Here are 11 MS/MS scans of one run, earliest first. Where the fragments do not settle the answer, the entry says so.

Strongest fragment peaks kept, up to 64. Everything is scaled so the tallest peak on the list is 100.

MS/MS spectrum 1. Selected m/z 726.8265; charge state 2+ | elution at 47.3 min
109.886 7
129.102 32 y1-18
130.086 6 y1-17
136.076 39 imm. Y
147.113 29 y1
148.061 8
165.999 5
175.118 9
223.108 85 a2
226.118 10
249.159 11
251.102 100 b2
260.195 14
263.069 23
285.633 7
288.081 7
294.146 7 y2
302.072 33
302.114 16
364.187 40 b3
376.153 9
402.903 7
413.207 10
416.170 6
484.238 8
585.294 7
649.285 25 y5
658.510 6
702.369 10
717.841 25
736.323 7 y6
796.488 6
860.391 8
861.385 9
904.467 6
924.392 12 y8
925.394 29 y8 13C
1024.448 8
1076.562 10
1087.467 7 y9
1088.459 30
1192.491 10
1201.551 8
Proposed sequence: SYLYSTSPEEM[Oxidation]K picked at isotope +2
Reliability: 99%
Precursor neutral mass: 1451.638 Da (M+2 peak)

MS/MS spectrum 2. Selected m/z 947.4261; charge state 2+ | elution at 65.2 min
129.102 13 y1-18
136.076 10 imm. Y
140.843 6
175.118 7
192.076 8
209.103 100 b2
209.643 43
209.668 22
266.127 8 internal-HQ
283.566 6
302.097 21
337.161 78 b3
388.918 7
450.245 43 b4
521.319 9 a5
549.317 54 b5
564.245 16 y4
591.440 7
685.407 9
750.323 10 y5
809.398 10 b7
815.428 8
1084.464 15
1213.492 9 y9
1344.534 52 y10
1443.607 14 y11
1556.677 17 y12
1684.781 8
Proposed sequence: AHQLVMEGYNWC[Carbamidomethyl]QEK picked at isotope +1
Reliability: 99%
Precursor neutral mass: 1892.838 Da (M+1 peak)

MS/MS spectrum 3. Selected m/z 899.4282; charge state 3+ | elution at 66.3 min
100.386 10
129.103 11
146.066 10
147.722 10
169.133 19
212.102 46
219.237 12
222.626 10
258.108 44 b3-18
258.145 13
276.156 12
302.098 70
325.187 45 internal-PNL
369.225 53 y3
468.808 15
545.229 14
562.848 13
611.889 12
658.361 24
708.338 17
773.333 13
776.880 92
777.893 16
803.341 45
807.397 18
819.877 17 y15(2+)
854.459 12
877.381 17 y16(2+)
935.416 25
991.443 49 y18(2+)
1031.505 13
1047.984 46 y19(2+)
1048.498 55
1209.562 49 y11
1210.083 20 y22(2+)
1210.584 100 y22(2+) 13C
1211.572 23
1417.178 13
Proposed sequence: SSTPNLLLDDGRTDPGNDNDEVPPR picked at isotope +2
Reliability: 90%
Precursor neutral mass: 2695.263 Da (M+2 peak)

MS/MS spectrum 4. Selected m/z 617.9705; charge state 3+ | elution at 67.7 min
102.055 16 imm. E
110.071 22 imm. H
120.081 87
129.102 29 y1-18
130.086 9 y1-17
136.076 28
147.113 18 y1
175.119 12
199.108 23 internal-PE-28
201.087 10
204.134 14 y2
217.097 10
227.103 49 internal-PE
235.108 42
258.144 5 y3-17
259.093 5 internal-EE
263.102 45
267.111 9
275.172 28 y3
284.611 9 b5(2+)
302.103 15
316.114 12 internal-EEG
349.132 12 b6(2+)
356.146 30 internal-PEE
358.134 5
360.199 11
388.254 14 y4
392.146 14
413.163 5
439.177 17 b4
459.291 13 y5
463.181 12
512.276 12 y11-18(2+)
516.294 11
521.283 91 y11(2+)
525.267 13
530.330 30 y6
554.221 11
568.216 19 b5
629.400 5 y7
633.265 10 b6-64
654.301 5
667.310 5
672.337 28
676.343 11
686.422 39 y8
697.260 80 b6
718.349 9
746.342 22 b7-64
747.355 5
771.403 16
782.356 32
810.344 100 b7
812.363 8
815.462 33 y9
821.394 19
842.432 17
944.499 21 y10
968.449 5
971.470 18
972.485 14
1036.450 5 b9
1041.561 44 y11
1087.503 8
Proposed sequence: HGPM[Oxidation]EEIPEEGVAALAGK picked at isotope +1
Reliability: 98%
Precursor neutral mass: 1850.890 Da (M+1 peak)

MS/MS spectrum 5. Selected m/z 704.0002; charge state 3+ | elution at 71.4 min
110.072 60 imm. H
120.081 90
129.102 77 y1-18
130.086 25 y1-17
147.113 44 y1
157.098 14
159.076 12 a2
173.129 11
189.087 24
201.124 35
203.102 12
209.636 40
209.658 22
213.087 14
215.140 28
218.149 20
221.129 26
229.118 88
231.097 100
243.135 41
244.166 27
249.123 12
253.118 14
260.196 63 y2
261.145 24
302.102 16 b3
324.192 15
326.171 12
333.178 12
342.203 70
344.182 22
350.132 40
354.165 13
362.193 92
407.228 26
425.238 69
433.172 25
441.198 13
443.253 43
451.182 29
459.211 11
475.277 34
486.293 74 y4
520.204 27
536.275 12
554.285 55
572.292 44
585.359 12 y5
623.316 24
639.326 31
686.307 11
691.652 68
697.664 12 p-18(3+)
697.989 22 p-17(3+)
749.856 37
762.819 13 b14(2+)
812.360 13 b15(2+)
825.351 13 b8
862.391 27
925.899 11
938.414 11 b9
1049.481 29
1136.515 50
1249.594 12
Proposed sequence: GEDHATDVLSM[Oxidation]SQHVPELK picked at isotope +1
Reliability: 75%
Close rivals: another sequence or form (25%)
Precursor neutral mass: 2108.979 Da (M+1 peak)

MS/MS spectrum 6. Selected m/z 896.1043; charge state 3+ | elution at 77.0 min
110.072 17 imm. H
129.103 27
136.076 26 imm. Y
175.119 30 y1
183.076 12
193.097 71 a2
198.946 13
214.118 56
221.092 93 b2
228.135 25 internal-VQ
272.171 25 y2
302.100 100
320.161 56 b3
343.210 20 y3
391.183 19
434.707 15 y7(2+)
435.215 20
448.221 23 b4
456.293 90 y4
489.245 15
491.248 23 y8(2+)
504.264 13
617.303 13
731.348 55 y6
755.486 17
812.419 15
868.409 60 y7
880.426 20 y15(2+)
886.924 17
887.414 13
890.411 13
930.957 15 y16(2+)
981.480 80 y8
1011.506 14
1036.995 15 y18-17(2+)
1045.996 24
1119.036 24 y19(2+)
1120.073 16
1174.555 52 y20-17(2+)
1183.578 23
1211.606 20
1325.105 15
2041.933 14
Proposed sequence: GYVQFQTTHGDLNIELHC[Carbamidomethyl]DIAPR picked at isotope +2
Reliability: 98%
Precursor neutral mass: 2685.291 Da (M+2 peak)

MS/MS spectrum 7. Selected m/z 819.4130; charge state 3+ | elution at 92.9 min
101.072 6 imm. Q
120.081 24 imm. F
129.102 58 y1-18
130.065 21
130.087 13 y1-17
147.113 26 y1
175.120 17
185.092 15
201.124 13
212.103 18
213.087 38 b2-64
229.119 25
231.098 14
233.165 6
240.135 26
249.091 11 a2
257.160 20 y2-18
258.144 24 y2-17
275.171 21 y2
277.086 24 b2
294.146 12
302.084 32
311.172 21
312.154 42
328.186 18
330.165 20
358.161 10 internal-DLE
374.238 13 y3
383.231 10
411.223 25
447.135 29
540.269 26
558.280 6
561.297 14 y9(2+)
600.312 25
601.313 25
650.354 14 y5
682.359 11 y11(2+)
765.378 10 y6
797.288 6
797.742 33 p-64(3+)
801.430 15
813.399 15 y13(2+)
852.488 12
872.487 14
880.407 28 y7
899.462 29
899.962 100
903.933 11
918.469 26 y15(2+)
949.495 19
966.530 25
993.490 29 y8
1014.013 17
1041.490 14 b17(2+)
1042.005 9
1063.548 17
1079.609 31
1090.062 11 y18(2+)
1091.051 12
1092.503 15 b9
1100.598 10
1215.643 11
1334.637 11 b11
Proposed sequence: M[Oxidation]ESQKPIFDLEKLDDEFVQK picked at isotope +1
Reliability: 99%
Precursor neutral mass: 2455.217 Da (M+1 peak)

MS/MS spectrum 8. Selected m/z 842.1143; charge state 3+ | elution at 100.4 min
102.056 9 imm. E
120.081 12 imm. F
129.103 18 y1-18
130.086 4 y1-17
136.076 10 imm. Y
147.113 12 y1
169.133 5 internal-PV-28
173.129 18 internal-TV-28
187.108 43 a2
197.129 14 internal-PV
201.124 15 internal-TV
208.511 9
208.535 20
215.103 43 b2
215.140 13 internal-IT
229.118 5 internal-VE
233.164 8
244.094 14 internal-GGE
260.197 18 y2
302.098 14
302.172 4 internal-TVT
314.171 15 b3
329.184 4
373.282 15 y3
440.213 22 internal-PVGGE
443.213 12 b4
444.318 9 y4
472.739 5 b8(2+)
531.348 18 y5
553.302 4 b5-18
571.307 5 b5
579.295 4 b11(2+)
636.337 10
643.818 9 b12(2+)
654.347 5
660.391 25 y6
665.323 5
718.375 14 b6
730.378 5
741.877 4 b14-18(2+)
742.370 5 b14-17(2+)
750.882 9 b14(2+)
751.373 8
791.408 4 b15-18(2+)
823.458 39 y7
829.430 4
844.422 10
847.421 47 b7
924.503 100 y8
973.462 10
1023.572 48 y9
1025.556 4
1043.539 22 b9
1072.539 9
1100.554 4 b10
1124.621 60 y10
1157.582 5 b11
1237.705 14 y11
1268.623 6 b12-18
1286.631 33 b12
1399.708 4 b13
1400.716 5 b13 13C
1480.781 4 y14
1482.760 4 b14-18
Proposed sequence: DVVEKFEPVGGEITVTYESAILK picked at isotope +1
Reliability: 99%
Precursor neutral mass: 2523.321 Da (M+1 peak)

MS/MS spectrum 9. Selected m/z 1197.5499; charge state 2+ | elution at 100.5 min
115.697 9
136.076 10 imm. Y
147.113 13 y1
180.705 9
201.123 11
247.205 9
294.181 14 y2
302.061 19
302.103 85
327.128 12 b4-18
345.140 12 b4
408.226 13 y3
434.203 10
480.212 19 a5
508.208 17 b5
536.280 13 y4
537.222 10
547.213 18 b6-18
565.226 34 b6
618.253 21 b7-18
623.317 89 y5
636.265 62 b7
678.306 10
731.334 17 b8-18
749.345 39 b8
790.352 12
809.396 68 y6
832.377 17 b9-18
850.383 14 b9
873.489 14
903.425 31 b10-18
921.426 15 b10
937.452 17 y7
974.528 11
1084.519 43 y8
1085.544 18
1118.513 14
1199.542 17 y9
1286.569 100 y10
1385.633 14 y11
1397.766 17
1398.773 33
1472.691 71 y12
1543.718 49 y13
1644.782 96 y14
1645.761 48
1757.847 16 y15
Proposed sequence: AASDYGALTASVSDFQWSQNFK picked at isotope +1
Reliability: 99%
Precursor neutral mass: 2393.085 Da (M+1 peak)

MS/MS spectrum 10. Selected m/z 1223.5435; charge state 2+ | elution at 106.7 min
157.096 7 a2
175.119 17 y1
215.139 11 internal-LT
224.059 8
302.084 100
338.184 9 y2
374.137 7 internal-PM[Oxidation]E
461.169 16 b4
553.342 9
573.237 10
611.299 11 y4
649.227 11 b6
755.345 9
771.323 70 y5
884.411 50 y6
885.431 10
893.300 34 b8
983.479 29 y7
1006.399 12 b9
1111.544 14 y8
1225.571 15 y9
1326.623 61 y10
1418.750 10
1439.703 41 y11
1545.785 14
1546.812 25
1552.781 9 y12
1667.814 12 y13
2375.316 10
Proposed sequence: SPM[Oxidation]EGMEDILTNQVIC[Carbamidomethyl]C[Carbamidomethyl]IYR picked at isotope +1
Reliability: 95%
Precursor neutral mass: 2445.072 Da (M+1 peak)

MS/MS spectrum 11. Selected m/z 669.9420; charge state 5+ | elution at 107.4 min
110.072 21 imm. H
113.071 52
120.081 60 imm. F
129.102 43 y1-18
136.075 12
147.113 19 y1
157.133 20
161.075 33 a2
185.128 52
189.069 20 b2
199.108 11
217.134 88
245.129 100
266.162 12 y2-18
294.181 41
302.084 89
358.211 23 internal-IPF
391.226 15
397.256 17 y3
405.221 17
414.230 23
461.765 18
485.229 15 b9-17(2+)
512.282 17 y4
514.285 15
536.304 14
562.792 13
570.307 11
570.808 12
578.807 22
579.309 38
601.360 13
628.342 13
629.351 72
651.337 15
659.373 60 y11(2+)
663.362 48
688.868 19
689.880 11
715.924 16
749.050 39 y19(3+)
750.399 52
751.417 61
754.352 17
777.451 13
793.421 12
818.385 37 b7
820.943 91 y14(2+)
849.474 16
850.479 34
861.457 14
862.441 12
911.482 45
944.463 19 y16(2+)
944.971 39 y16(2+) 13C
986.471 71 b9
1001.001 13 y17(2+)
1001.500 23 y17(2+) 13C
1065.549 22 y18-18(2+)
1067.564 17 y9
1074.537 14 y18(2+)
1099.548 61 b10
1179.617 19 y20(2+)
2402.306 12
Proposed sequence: GMEFKPQPAIPFISC[Carbamidomethyl]PPEHIEEALLDIHK picked at isotope +2
Reliability: 90%
Precursor neutral mass: 3344.674 Da (M+2 peak)

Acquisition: The origin of the sample is Arabidopsis thaliana. Recorded for this sample: strain: Columbia-0; genotype: wild type. The digesting enzyme was trypsin. MS instrument: Q Exactive HF | fragmentation: HCD.